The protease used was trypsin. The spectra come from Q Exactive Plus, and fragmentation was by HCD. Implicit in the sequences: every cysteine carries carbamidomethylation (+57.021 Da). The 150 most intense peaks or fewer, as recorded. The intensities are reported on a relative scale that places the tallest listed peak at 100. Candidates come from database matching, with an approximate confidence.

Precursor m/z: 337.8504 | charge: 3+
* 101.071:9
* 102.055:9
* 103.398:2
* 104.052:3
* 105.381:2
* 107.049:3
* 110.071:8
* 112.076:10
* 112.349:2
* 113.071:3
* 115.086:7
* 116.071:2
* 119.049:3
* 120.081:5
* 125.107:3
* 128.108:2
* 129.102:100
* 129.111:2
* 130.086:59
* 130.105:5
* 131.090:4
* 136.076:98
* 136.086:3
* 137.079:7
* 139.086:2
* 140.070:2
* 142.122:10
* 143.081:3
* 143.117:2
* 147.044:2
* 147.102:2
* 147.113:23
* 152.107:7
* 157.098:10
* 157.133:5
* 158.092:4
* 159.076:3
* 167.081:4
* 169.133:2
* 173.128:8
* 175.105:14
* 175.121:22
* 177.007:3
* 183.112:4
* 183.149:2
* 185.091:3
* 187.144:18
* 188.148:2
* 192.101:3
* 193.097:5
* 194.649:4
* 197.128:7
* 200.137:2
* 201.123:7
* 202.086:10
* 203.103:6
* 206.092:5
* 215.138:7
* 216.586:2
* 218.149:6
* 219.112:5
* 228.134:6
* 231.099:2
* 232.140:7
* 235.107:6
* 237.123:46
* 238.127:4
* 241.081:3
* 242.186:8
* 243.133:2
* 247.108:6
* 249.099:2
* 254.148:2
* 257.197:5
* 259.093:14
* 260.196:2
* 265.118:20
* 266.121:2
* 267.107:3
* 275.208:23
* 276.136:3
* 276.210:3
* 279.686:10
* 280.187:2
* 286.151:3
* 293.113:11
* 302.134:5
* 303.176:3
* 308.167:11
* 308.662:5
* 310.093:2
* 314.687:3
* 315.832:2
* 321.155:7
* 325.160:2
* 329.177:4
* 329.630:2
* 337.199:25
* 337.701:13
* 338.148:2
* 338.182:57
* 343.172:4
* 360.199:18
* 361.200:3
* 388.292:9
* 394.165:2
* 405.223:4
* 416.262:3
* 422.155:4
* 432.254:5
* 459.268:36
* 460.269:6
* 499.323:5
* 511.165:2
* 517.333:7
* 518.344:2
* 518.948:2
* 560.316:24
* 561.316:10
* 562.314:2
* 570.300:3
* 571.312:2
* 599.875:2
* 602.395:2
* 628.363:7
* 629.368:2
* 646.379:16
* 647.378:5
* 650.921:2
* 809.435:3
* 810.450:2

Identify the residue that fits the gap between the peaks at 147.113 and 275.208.
The difference is 128.095, which corresponds to lysine (K), residue mass 128.095.

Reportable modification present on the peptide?
No modifications to list.

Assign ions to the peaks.
147.11 y1, 275.21 y2, 388.29 y3, 194.65 y3(2+), 517.33 y4, 646.38 y5, 809.44 y6, 405.22 y6(2+), 203.10 b2, 129.10 y1-H2O, 130.09 y1-NH3, 257.20 y2-H2O, 499.32 y4-H2O, 628.36 y5-H2O, 314.69 y5-H2O(2+), 185.09 b2-H2O, 175.11 a2, 422.16 internal YEE, 102.06 immonium E, 136.08 immonium Y, 130.11 y1-H2O 13C, 131.09 y1-NH3 13C, 137.08 immonium Y 13C, 276.21 y2 13C, 629.37 y5-H2O 13C, 647.38 y5 13C

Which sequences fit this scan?
TTYEEIKK
Chance of being right: 0.99

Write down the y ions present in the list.
y1, y2, y3, y4, y5 and y6.